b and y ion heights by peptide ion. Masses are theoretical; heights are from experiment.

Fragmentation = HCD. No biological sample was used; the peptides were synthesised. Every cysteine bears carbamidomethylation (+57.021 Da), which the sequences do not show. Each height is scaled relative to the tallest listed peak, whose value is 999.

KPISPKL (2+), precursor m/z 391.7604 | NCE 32
> 132.102[319] [y1]
> 226.155[999] [b2]
> 260.197[404] [y2]
> 327.713[149] [y6^2]
> 339.239[149] [b3]
> 357.250[978] [y3]
> 426.271[510] [b4]
> 444.282[574] [y4]
> 523.324[213] [b5]
> 557.366[128] [y5]
> 651.419[128] [b6]
> 654.419[638] [y6]

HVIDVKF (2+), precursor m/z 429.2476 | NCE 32
> 166.086[180] [y1]
> 237.135[919] [b2]
> 294.181[260] [y2]
> 350.219[150] [b3]
> 393.250[110] [y3]
> 465.246[999] [b4]
> 508.277[20] [y4]
> 564.314[200] [b5]
> 621.361[40] [y5]
> 720.429[20] [y6]

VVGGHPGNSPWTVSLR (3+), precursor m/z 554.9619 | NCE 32
> 175.119[140] [y1]
> 199.144[300] [b2]
> 237.655[10] [y4^2]
> 288.203[50] [y2]
> 375.235[340] [y3]
> 381.219[10] [y6^2]
> 403.201[40] [b9^2]
> 429.745[160] [y7^2]
> 450.246[180] [b5]
> 451.728[30] [b10^2]
> 474.303[420] [y4]
> 544.767[30] [b11^2]
> 575.351[999] [y5]
> 595.291[30] [b12^2]
> 604.320[20] [b7]
> 607.320[220] [y11^2]
> 675.849[120] [y12^2]
> 718.363[80] [b8]
> 732.871[769] [y14^2]
> 761.430[380] [y6]
> 782.405[360] [y15^2]
> 805.395[320] [b9]
> 858.483[310] [y7]
> 902.448[10] [b10]
> 945.515[80] [y8]
> 1059.558[40] [y9]
> 1088.527[30] [b11]
> 1116.580[90] [y10]
> 1213.632[679] [y11]

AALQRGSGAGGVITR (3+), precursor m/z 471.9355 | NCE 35
> 143.081[140] [b2]
> 175.119[130] [y1]
> 195.129[10] [y3^2]
> 244.663[20] [y4^2]
> 256.166[10] [b3]
> 276.167[120] [y2]
> 389.251[360] [y3]
> 488.319[70] [y4]
> 515.791[100] [y11^2]
> 545.341[120] [y5]
> 579.821[490] [y12^2]
> 602.362[320] [y6]
> 636.363[999] [y13^2]
> 671.881[320] [y14^2]
> 673.399[40] [y7]
> 684.379[20] [b7]
> 730.421[50] [y8]
> 741.400[90] [b8]
> 812.437[30] [b9]
> 817.453[20] [y9]
> 869.459[10] [b10]
> 874.474[60] [y10]
> 926.480[50] [b11]

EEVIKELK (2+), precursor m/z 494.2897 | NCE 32
> 147.113[919] [y1]
> 259.092[769] [b2]
> 260.197[549] [y2]
> 315.713[100] [y5^2]
> 358.161[220] [b3]
> 365.247[340] [y6^2]
> 389.239[519] [y3]
> 471.245[50] [b4]
> 517.334[999] [y4]
> 599.340[50] [b5]
> 630.419[869] [y5]
> 728.383[130] [b6]
> 729.487[609] [y6]
> 841.467[100] [b7]
> 858.529[60] [y7]

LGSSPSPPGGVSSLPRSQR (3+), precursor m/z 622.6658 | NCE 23
> 171.113[30] [b2]
> 258.145[30] [b3]
> 345.177[80] [b4]
> 442.230[10] [b5]
> 529.262[40] [b6]
> 620.841[50] [y12^2]
> 669.368[330] [y13^2]
> 712.884[130] [y14^2]
> 761.410[999] [y15^2]
> 804.926[80] [y16^2]
> 848.442[60] [y17^2]
> 876.953[80] [y18^2]

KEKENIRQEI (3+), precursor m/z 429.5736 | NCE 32
> 132.102[756] [y1]
> 258.145[244] [b2]
> 449.759[463] [b7^2]
> 513.788[219] [b8^2]
> 515.282[244] [b4]
> 545.304[999] [y4]
> 578.309[658] [b9^2]
> 579.809[219] [y9^2]
> 629.325[98] [b5]
> 658.388[390] [y5]
> 772.431[292] [y6]
> 901.474[317] [y7]

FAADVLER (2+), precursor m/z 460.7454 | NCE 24
> 175.119[40] [y1]
> 219.113[629] [b2]
> 290.150[80] [b3]
> 304.162[40] [y2]
> 351.693[20] [y6^2]
> 387.211[10] [y7^2]
> 405.177[50] [b4]
> 417.246[150] [y3]
> 504.245[20] [b5]
> 516.314[160] [y4]
> 631.341[260] [y5]
> 702.378[999] [y6]
> 773.415[270] [y7]

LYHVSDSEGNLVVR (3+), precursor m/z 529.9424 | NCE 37
> 175.119[500] [y1]
> 243.674[20] [y4^2]
> 274.187[649] [y2]
> 277.155[10] [b2]
> 358.174[20] [b6^2]
> 373.256[999] [y3]
> 401.690[20] [b7^2]
> 414.214[679] [b3]
> 486.340[460] [y4]
> 513.282[240] [b4]
> 538.273[30] [y10^2]
> 600.383[200] [y5]
> 657.404[589] [y6]
> 715.341[170] [b6]
> 786.447[60] [y7]
> 802.373[130] [b7]
> 873.479[20] [y8]
> 931.416[40] [b8]
> 988.437[70] [b9]
> 1075.538[20] [y10]
> 1102.480[90] [b10]

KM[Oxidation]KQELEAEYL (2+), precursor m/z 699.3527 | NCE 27
> 132.102[110] [y1]
> 276.138[70] [b2]
> 295.165[809] [y2]
> 387.713[20] [b6^2]
> 404.233[40] [b3]
> 424.208[70] [y3]
> 452.234[60] [b7^2]
> 487.752[180] [b8^2]
> 495.245[50] [y4]
> 532.291[40] [b4]
> 552.274[879] [b9^2]
> 624.288[40] [y5]
> 633.805[999] [b10^2]
> 661.334[90] [b5]
> 737.372[30] [y6]
> 774.418[140] [b6]
> 903.460[230] [b7]
> 974.498[180] [b8]
> 1103.540[659] [b9]
> 1122.568[50] [y9]
> 1266.604[60] [b10]
> 1269.603[60] [y10]

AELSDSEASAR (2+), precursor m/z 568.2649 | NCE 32
> 175.119[60] [y1]
> 201.087[749] [b2]
> 246.156[40] [y2]
> 314.171[80] [b3]
> 333.188[70] [y3]
> 401.203[30] [b4]
> 404.225[180] [y4]
> 468.225[30] [y9^2]
> 533.268[110] [y5]
> 603.262[10] [b6]
> 620.300[360] [y6]
> 735.327[410] [y7]
> 822.359[999] [y8]
> 935.443[529] [y9]

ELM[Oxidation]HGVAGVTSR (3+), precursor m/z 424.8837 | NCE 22
> 175.119[30] [y1]
> 182.103[70] [y3^2]
> 231.637[80] [y4^2]
> 260.148[40] [y5^2]
> 262.151[120] [y2]
> 295.666[140] [y6^2]
> 342.163[30] [b6^2]
> 363.199[999] [y3]
> 377.681[30] [b7^2]
> 406.192[30] [b8^2]
> 442.241[50] [y9^2]
> 462.267[190] [y4]
> 515.759[150] [y10^2]
> 519.289[779] [y5]
> 572.301[40] [y11^2]
> 584.250[20] [b5]
> 590.326[400] [y6]
> 683.318[70] [b6]
> 746.416[10] [y8]
> 754.355[30] [b7]
> 811.377[70] [b8]

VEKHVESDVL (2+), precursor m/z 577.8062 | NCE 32
> 132.102[270] [y1]
> 229.118[160] [b2]
> 231.170[130] [y2]
> 357.213[30] [b3]
> 361.695[80] [b6^2]
> 405.211[50] [b7^2]
> 462.725[999] [b8^2]
> 494.272[120] [b4]
> 512.259[180] [b9^2]
> 528.272[10] [y9^2]
> 593.341[230] [b5]
> 722.383[170] [b6]
> 798.399[20] [y7]
> 809.415[80] [b7]
> 924.442[789] [b8]
> 926.494[60] [y8]
> 1023.511[190] [b9]
> 1055.537[20] [y9]

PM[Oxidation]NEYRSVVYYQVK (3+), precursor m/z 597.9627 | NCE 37
> 147.113[899] [y1]
> 245.095[330] [b2]
> 246.181[599] [y2]
> 359.138[150] [b3]
> 374.240[90] [y3]
> 404.176[90] [b6^2]
> 447.692[180] [b7^2]
> 497.227[619] [b8^2]
> 537.303[170] [y4]
> 546.761[999] [b9^2]
> 628.292[440] [b10^2]
> 652.854[200] [y10^2]
> 700.366[240] [y5]
> 774.396[330] [y12^2]
> 799.435[160] [y6]
> 847.914[70] [y13^2]
> 993.446[210] [b8]
> 1092.514[420] [b9]
> 1255.578[290] [b10]
> 1418.641[70] [b11]